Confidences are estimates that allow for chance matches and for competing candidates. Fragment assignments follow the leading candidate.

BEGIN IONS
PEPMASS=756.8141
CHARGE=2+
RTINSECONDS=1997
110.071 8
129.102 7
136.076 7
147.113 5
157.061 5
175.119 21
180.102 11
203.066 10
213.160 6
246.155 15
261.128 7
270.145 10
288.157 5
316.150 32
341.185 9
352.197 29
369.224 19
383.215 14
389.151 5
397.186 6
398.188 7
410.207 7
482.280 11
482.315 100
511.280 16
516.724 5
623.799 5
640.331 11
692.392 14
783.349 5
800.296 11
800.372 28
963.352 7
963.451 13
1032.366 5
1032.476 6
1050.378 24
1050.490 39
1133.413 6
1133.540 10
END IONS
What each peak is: 175.119 is y1 +R; 246.155 is y2 +A; 383.215 is y3 +H; 203.066 is b2 +SD; 316.150 is b3 +L; 516.724 is y8-H2O++; 288.157 is a3; 110.071 is imm. H; 136.076 is imm. Y
Leading candidate: SDLM(ox)SYC(cam)EQHAR
Assignment confidence: 99%
PTMs: oxidation on M4 and carbamidomethylation on C7
Elemental formula: C60H93N19O23S2
Monoisotopic mass: 1511.6133 Da
Share of listed intensity explained: 21%
Bond coverage: 5 of 11
Protein match: Guanine nucleotide-binding protein G(I)/G(S)/G(O) subunit gamma-7 (GNG7, O60262)
Position in protein: 33-44
Residues whose order the peaks leave open: S1-D2, M4-Q9

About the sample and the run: Organism of origin: Homo sapiens. The sample: clinical group: histologically normal; time: adult; material: frontal cortex; extract: basic reversed-phase peptide fractionation; method: basic reversed-phase fractionation, LTQ Orbitrap Elite; fraction: 23. Fragment ions were generated by HCD.